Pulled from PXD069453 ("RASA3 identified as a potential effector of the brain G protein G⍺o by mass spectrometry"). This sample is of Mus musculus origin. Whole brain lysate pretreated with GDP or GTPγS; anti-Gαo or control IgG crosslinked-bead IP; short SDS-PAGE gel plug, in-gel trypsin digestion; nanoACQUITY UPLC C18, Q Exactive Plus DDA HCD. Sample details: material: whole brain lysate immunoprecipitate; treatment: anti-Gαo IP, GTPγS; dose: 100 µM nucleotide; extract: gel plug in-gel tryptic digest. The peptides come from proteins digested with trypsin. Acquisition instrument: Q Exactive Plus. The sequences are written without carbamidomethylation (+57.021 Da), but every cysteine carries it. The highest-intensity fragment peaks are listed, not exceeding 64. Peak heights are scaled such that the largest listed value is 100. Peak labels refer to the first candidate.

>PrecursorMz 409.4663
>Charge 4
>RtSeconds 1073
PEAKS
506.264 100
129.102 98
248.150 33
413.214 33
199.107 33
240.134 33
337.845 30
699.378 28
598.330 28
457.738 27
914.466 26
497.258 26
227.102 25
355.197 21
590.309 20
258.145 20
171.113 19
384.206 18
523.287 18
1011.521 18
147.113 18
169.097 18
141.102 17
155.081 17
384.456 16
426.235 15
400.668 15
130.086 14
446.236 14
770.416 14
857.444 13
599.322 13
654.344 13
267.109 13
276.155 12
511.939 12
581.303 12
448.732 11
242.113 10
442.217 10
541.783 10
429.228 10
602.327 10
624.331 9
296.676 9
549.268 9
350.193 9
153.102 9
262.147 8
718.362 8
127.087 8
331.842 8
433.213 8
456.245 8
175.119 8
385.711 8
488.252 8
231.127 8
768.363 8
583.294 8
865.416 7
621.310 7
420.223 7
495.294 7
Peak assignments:
mz,ion
127.087,internal PG-CO
129.102,y1-H2O
130.086,y1-NH3
141.102,internal PA-CO
147.113,y1
155.081,internal PG
169.097,internal PA
171.113,a2
199.107,b2
227.102,internal PE
242.113,internal PGS
258.145,y2-H2O
267.109,internal HE
276.155,y2
337.845,y10 3+
350.193,y6 2+
355.197,internal PEK
384.206,y15 4+
384.456,y15 4+ isotope
385.711,y7 2+
413.214,y3
420.223,y8-H2O 2+
426.235,internal EKPA
429.228,y8 2+
448.732,y9-H2O 2+
456.245,b4
457.738,y9 2+
497.258,y10-H2O 2+
506.264,y10 2+
511.939,y15 3+
523.287,internal PEKPA
541.783,y11 2+
581.303,y5-NH3
590.309,y12 2+
598.330,y5
624.331,b6
699.378,y6
770.416,y7
857.444,y8
914.466,y9
1011.521,y10
Peptide call: TPEKPAPGSATGKHEK
Confidence: 99%
Mods: none | Backbone bonds with an ion: 13 of 15 | Taxon: Mus musculus | Measured neutral mass: 1633.836 Da